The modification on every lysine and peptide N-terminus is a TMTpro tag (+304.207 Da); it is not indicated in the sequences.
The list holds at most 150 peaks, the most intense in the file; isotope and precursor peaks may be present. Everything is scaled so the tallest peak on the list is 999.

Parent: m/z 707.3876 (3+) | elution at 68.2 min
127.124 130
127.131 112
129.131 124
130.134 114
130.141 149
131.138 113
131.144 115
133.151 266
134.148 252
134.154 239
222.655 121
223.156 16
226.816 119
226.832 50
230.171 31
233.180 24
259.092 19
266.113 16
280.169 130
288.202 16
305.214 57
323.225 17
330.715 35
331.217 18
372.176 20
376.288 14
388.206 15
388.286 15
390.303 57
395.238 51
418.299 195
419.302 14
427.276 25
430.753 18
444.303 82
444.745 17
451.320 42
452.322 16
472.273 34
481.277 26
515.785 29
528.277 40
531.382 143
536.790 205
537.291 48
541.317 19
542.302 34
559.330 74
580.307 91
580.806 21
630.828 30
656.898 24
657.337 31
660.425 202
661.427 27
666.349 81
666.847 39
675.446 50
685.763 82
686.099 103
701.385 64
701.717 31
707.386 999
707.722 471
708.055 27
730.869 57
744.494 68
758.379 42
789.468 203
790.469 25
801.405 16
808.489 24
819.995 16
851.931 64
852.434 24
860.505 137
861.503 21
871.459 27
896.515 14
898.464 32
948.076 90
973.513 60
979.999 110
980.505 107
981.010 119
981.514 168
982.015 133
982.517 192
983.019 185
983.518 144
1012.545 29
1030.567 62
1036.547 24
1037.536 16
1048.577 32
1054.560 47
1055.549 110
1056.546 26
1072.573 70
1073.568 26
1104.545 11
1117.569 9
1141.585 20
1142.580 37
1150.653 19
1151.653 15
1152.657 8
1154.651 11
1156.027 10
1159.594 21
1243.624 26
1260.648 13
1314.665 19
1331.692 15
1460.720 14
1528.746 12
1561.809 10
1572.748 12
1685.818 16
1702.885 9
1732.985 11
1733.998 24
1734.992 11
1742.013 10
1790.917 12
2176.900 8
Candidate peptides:
* IIEEATSPSLTDDLRR | 99%
Molecular formula: C84[13C]7H155N23[15N]2O32
Calculated mass: 2119.1446 Da
Share of listed intensity explained: 71%
Bonds covered: 12 of 15
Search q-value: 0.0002
From protein: Pyruvate carboxylase (Bd3578, Q6MHG7)
Position in protein: 240-255
Organism: Bdellovibrio bacteriovorus
Residues whose order the peaks leave open: P8-S9, T11-D12, L14-R15
What each peak is:
m/z 127.124: reporter
m/z 127.131: reporter
m/z 129.131: reporter
m/z 130.134: reporter
m/z 130.141: reporter
m/z 131.138: reporter
m/z 131.144: reporter
m/z 133.151: reporter
m/z 134.148: reporter
m/z 134.154: reporter
m/z 222.655: y3^2+
m/z 223.156: y3^2+ M+1
m/z 259.092: internal EE
m/z 280.169: y4^2+
m/z 305.214: whole tag
m/z 372.176: internal IEE
m/z 388.206: y6^2+
m/z 390.303: a1
m/z 418.299: b1
m/z 419.302: b1 M+1
m/z 427.276: y3-17
m/z 444.303: y3
m/z 444.745: y7^2+
m/z 528.277: y9-17^2+
m/z 531.382: b2
m/z 536.790: y9^2+
m/z 537.291: y9^2+ M+1
m/z 541.317: y4-18
m/z 542.302: y4-17
m/z 559.330: y4
m/z 580.307: y10^2+
m/z 580.806: y10^2+ M+1
m/z 630.828: y11^2+
m/z 657.337: y5-17
m/z 660.425: b3
m/z 661.427: b3 M+1
m/z 666.349: y12^2+
m/z 666.847: y12^2+ M+1
m/z 701.385: prec-18^3+
m/z 701.717: prec-18^3+ M+1
m/z 707.386: prec^3+
m/z 707.722: prec^3+ M+1
m/z 708.055: prec^3+ M+2
m/z 730.869: y13^2+
m/z 758.379: y6-17
m/z 789.468: b4
m/z 790.469: b4 M+1
m/z 851.931: y15^2+
m/z 852.434: y15^2+ M+1
m/z 860.505: b5
m/z 861.503: b5 M+1
m/z 871.459: y7-17
m/z 973.513: b15^2+
m/z 1030.567: b7-18
m/z 1048.577: b7
m/z 1054.560: y9-18
m/z 1055.549: y9-17
m/z 1056.546: y9-17 M+1
m/z 1072.573: y9
m/z 1073.568: y9 M+1
m/z 1141.585: y10-18
m/z 1142.580: y10-17
m/z 1159.594: y10
m/z 1243.624: y11-17
m/z 1260.648: y11
m/z 1314.665: y12-17
m/z 1331.692: y12
m/z 1460.720: y13
m/z 1572.748: y14-17
m/z 1685.818: y15-17

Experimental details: Organism of origin: Bdellovibrio bacteriovorus HD100. Sample details: strain: HD100 and K-12 MG1655; material: cell pellet; genotype: wild type; medium: Ca/HEPES buffer. The digesting enzyme was trypsin. Spectra were acquired on Orbitrap Fusion Lumos.